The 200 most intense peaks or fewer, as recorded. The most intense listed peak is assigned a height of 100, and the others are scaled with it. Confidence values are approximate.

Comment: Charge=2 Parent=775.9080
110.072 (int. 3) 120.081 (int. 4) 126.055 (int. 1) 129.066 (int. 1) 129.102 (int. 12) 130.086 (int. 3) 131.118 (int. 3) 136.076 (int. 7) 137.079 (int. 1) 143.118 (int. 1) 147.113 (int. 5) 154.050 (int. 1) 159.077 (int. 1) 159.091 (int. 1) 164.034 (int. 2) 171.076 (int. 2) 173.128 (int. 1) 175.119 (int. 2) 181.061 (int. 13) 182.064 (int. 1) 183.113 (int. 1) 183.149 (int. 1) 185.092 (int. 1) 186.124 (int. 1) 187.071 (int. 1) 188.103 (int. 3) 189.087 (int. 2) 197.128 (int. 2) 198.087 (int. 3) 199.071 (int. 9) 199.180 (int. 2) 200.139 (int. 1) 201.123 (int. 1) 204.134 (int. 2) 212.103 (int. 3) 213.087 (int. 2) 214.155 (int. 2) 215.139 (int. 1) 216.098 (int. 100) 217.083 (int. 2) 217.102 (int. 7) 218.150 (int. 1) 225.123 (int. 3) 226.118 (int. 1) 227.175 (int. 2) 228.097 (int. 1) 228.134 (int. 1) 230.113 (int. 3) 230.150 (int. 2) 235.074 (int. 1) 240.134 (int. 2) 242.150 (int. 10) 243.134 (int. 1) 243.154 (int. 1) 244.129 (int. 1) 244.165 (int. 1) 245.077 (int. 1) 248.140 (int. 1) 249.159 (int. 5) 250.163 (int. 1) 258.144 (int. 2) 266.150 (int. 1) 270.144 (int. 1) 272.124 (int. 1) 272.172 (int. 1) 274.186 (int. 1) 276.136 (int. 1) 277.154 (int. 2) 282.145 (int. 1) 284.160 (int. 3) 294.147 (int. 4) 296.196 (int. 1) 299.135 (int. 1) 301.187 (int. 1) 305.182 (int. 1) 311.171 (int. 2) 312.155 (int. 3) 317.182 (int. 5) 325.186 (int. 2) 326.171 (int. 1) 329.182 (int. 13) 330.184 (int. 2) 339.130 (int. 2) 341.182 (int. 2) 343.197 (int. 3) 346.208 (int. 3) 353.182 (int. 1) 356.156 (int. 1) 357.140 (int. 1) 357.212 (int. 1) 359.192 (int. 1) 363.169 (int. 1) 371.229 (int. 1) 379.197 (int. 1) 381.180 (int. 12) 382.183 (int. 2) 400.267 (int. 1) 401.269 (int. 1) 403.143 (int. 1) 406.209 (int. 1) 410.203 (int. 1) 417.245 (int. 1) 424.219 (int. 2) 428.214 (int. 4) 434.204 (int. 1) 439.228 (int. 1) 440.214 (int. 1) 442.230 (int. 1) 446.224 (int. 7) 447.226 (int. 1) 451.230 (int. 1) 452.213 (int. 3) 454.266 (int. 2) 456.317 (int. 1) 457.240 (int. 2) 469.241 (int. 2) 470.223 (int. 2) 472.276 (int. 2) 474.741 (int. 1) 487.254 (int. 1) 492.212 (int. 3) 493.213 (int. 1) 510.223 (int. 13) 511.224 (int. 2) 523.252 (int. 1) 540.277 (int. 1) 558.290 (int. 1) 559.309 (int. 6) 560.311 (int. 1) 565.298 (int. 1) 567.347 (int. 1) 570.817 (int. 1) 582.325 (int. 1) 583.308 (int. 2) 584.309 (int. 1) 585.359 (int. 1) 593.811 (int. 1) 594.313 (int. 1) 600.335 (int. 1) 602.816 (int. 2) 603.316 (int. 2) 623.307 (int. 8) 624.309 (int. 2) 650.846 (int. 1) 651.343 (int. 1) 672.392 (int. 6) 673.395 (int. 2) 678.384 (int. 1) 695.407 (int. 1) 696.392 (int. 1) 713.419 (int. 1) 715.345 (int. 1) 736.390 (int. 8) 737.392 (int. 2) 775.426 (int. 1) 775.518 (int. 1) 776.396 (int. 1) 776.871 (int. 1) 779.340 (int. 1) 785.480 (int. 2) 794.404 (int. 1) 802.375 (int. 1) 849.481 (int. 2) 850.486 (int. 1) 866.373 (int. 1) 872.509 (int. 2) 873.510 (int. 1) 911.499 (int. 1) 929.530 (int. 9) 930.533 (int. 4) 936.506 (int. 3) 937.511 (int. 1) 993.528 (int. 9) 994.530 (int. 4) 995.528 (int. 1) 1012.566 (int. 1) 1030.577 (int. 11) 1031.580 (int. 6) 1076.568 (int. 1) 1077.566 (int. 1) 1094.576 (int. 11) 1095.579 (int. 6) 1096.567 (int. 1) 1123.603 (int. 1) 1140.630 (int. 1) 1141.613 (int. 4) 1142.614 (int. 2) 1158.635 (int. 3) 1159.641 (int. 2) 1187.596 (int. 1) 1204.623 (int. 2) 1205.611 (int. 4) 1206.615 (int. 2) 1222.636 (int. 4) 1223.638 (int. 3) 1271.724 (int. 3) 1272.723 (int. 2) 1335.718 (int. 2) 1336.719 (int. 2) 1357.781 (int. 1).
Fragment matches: 147.113 (y1 +K), 294.147 (y2 +M[Oxidation]), 381.180 (y3 +S), 510.223 (y4 +E), 623.307 (y5 +I), 736.390 (y6 +L), 849.481 (y7 +I), 936.506 (y8 +S), 993.528 (y9 +G), 1094.576 (y10 +T), 1222.636 (y11 +Q), 1335.718 (y12 +I), 216.098 (b2 +SQ), 329.182 (b3 +I), 457.240 (b4 +Q), 558.290 (b5 +T), 129.102 (y1-18), 130.086 (y1-17), 230.150 (y2-64), 276.136 (y2-18), 317.182 (y3-64), 363.169 (y3-18), 446.224 (y4-64), 492.212 (y4-18), 559.309 (y5-64), 672.392 (y6-64), 785.480 (y7-64), 872.509 (y8-64), 929.530 (y9-64), 1030.577 (y10-64), 1076.568 (y10-18), 1158.635 (y11-64), 1204.623 (y11-18), 1205.611 (y11-17), 602.816 (y11-18^2+), 1271.724 (y12-64), 198.087 (b2-18), 199.071 (b2-17), 311.171 (b3-18), 312.155 (b3-17), 439.228 (b4-18), 440.214 (b4-17), 540.277 (b5-18), 188.103 (a2), 301.187 (a3), 159.077 (TG internal), 173.128 (SI-28 internal), 183.113 (SI-18 internal), 189.087 (ES-28 internal), 199.180 (IL-28 internal), 201.123 (SI internal), 212.103 (QT-18 internal), 214.155 (QI-28 internal), 215.139 (IE-28 internal), 217.083 (ES internal), 225.123 (IE-18 internal), 227.175 (IL internal), 230.113 (QT internal), 235.074 (SM[Oxidation] internal), 240.134 (GSI-18 internal), 242.150 (QI internal), 243.134 (IE internal), 258.144 (GSI internal), 325.186 (IQT-18 internal), 343.197 (IQT internal), 359.192 (TGSI internal), 371.229 (GSIL internal), 217.102 (b2 M+1), 243.154 (QI internal M+1), 330.184 (b3 M+1), 382.183 (y3 M+1), 447.226 (y4-64 M+1), 493.213 (y4-18 M+1), 511.224 (y4 M+1), 560.311 (y5-64 M+1), 603.316 (y11-18^2+ M+1), 624.309 (y5 M+1), 673.395 (y6-64 M+1), 737.392 (y6 M+1), 850.486 (y7 M+1), 873.510 (y8-64 M+1), 930.533 (y9-64 M+1), 937.511 (y8 M+1), 994.530 (y9 M+1), 995.528 (y9 M+2), 1031.580 (y10-64 M+1), 1077.566 (y10-18 M+1), 1095.579 (y10 M+1), 1159.641 (y11-64 M+1), 1206.615 (y11-17 M+1), 1223.638 (y11 M+1), 1272.723 (y12-64 M+1), 1336.719 (y12 M+1)
Candidate: SQIQTGSILIESM[Oxidation]K
Confidence: high, 99%
Modifications: oxidation on M13
Calculated mass: 1549.8022 Da
Precursor error: -0.5 ppm
Cleavages seen: 12 of 13
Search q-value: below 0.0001
Protein match: Protein PmbA (Protein TldE) (pmbA, B6EM96)
Measured neutral mass: 1549.801 Da
Order not shown by the fragments: S1-Q2

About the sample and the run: The sample derives from Aliivibrio salmonicida LFI1238. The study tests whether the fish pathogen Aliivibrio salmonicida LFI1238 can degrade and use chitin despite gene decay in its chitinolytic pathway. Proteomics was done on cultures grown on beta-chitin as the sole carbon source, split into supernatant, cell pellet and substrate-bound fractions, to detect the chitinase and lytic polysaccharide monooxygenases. For digestion, trypsin was used. Fragmentation by HCD; spectra measured on Q Exactive.